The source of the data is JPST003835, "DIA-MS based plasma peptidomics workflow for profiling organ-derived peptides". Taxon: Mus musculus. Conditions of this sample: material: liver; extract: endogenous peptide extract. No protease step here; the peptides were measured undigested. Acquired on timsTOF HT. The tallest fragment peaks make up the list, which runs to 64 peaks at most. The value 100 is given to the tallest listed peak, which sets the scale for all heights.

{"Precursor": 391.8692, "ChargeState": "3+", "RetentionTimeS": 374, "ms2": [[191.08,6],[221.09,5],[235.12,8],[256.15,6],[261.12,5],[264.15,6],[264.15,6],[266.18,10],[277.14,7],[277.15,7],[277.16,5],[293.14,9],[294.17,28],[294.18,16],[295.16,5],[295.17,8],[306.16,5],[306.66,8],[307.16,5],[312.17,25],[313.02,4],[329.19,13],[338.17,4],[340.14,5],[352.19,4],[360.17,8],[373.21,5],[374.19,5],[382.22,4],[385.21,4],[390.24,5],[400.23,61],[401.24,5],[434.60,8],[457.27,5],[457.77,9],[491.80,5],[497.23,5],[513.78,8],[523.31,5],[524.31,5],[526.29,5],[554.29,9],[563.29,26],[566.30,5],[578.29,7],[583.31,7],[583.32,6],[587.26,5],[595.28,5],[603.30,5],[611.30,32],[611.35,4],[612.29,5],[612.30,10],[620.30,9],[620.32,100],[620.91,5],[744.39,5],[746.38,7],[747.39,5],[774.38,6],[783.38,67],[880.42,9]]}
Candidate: RHPYGYAGPR, 99%
Molecular formula: C53H76N18O13
Monoisotopic mass: 1172.5839 Da
Precursor mass error: +1.6 ppm
Backbone bonds with an ion: 6 of 9
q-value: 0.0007
From protein: SH3 domain-binding protein 2 (Sh3bp2, Q06649)
Residues: 550-559
Organism: Mus musculus
Measured neutral mass: 1172.586 Da
Residues the ladder does not order: R1-H2, G8-R10
Fragment annotation: 620.32 -> y6; 783.38 -> y7; 400.23 -> y4; 611.30 -> b5; 294.17 -> b2; 563.29 -> y5; 312.17 -> y3-NH3; 329.19 -> y3; 880.42 -> y8; 554.29 -> b4; 235.12 -> internal HP; 746.38 -> a6; 583.31 -> a5; 277.14 -> b2-NH3; 774.38 -> b6; 221.09 -> internal YG; 306.16 -> b5++; 374.19 -> b3-NH3; 603.30 -> y6-NH3; 373.21 -> b3-H2O; 261.12 -> internal PY